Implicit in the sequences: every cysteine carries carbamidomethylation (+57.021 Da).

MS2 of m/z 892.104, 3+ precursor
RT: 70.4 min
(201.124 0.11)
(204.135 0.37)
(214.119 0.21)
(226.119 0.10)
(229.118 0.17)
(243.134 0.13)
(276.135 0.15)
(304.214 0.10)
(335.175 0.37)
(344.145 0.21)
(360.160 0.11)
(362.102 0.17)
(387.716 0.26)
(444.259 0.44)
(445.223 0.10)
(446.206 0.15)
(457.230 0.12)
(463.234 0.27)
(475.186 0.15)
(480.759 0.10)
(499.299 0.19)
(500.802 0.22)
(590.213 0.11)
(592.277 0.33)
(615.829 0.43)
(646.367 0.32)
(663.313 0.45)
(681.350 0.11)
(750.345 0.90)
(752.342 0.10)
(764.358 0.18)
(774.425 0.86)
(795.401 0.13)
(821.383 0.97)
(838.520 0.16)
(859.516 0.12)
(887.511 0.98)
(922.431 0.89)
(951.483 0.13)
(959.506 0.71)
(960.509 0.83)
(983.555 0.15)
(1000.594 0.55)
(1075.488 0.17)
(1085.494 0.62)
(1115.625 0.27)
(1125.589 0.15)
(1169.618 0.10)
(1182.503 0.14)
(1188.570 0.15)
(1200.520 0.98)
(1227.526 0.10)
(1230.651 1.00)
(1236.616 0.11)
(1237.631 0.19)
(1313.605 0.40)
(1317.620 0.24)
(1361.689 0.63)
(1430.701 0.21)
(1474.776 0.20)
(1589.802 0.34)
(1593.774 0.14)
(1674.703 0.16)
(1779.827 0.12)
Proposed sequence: RIGTAFQLIDDMLDYTASAEQMGK
Probability correct: 99%
Other contenders: none found
Modified residues: none | Chemical formula: C115H184N30O39S2 | Theoretical neutral mass: 2673.2778 Da | Share of listed intensity explained: 77% | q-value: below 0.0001 | Neutral mass: 2673.290 Da | Order taken from the database: R1-A5, G23-K24
Peak identities: y2 204.135, y3 335.175, y4 463.234, y5 592.277, y6 663.313, y7 750.345, y8 821.383, y9 922.431, y10 1085.494, y11 1200.520, y12 1313.605, y15 1674.703, b5 499.299, b6 646.367, b7 774.425, b7++ 387.716, b8 887.511, b8++ 444.259, b9 1000.594, b9++ 500.802, b10 1115.625, b11 1230.651, b11++ 615.829, b12 1361.689, b12++ 681.350, b13 1474.776, b14 1589.802, b14++ 795.401, y4-H2O 445.223, y4-NH3 446.206, y11-H2O 1182.503, a8 859.516, internal ID-CO 201.124, internal ID 229.118, internal FQ 276.135, internal IDD 344.145, internal DML 360.160, internal DDM 362.102, internal LIDD 457.230, internal IDDM 475.186

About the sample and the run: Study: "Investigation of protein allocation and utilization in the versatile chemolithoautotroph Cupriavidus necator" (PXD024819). The sample material stems from Cupriavidus necator H16. Experimental condition: strain: H16 (DSM 428); genome: GCA_000009285.2; material: whole cells; setting: chemostat steady state; medium: minimal medium, ammonium limitation (fructose carbon source); dilution rate: 0.25 per hour. Peptides were produced with trypsin as the protease. Instrument = Q Exactive HF; fragmentation = HCD.